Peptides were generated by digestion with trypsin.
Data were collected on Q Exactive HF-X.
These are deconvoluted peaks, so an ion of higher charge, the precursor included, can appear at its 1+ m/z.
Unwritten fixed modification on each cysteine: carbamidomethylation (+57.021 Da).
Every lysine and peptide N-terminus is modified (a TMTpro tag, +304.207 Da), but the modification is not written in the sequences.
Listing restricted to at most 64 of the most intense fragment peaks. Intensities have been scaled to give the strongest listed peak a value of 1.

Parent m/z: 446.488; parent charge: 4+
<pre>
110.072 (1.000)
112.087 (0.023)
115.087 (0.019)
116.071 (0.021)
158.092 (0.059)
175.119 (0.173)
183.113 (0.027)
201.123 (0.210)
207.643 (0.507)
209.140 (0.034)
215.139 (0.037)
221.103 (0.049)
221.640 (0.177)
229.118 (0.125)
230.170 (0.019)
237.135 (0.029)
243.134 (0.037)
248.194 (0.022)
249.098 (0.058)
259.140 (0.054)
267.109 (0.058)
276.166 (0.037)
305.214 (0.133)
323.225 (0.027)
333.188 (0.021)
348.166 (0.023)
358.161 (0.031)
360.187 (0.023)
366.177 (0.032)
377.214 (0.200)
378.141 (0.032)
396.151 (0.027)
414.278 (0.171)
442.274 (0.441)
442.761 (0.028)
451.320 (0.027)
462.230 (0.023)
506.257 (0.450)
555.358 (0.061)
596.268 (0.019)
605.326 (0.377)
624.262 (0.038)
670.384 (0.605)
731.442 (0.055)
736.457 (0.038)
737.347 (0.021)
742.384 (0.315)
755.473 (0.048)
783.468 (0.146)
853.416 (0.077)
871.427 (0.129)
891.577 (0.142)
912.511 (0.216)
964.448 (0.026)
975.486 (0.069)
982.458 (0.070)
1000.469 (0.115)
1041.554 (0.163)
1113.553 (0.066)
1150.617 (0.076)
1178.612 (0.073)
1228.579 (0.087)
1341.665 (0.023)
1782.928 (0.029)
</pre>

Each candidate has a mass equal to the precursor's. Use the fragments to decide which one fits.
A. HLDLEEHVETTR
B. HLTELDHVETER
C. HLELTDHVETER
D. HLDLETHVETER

Choose A, HLDLEEHVETTR.

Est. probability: 0.99
Assignments: 110.07: immonium H; 112.09: immonium R-NH3; 158.09: y1-NH3; 175.12: y1; 201.12: internal LD-CO; 209.14: internal HV-CO; 215.14: internal LE-CO; 221.64: b1++; 229.12: internal LD; 237.14: internal HV; 243.13: internal LE; 249.10: internal EH-H2O; 259.14: y2-NH3; 267.11: internal EH; 276.17: y2; 305.21: tag ion; 348.17: internal EHV-H2O; 358.16: internal DLE; 360.19: y3-NH3; 366.18: internal EHV; 377.21: y3; 378.14: internal EEH-H2O; 396.15: internal EEH; 414.28: a1; 442.27: b1; 506.26: y4; 555.36: b2; 605.33: y5; 670.38: b3; 742.38: y6; 755.47: a4; 783.47: b4; 853.42: y7-H2O; 871.43: y7; 912.51: b5; 982.46: y8-H2O; 1000.47: y8; 1041.55: b6; 1113.55: y9; 1150.62: a7; 1178.61: b7; 1228.58: y10; 1341.67: y11; 1782.93: precursor